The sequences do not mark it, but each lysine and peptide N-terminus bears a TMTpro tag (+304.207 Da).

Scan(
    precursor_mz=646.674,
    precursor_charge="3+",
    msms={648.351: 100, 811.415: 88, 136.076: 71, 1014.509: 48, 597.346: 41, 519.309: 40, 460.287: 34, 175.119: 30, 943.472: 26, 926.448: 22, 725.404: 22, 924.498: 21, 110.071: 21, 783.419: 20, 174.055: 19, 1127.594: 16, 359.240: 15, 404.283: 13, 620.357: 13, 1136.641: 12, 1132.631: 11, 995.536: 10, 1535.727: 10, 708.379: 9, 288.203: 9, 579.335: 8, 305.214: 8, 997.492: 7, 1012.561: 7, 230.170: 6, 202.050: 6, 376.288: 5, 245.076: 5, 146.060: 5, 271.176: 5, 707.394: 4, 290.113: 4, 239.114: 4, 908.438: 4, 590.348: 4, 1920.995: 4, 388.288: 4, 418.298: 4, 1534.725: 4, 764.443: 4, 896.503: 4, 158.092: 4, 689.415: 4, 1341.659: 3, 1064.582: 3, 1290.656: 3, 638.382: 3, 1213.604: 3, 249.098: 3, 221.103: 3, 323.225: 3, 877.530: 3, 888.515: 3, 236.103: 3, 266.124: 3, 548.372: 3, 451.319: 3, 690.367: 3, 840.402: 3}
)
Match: VDEYLAW[+31.9898]QHTALR
Conf.: highly likely
Alternative assignments: none
Monoisotopic mass: 1936.9968 Da; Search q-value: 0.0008; Residues the ladder does not order: none
Peak assignments: 175.119 -> y1, 288.203 -> y2, 359.240 -> y3, 460.287 -> y4, 597.346 -> y5, 725.404 -> y6, 943.472 -> y7, 1014.509 -> y8, 1127.594 -> y9, 1290.656 -> y10, 1534.725 -> y12, 404.283 -> b1, 519.309 -> b2, 648.351 -> b3, 811.415 -> b4, 924.498 -> b5, 995.536 -> b6, 1213.604 -> b7, 1341.659 -> b8, 158.092 -> y1-NH3, 271.176 -> y2-NH3, 579.335 -> y5-H2O, 707.394 -> y6-H2O, 708.379 -> y6-NH3, 926.448 -> y7-NH3, 997.492 -> y8-NH3, 376.288 -> a1, 620.357 -> a3, 783.419 -> a4, 896.503 -> a5, 221.103 -> internal-HT-H2O, 239.114 -> internal-HT, 245.076 -> internal-DE, 266.124 -> internal-QH, 290.113 -> internal-AW[+31.9898], 110.071 -> imm(H), 136.076 -> imm(Y), 305.214 -> intact tag

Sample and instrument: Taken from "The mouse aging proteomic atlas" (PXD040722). In terms of species, the sample is from Mus musculus. Experimental condition: strain: C57BL/6J; genotype: wild type; mixed in run: ages 6, 15, 24 and 30 months. enzyme=trypsin. The peptides were measured on Orbitrap Fusion Lumos.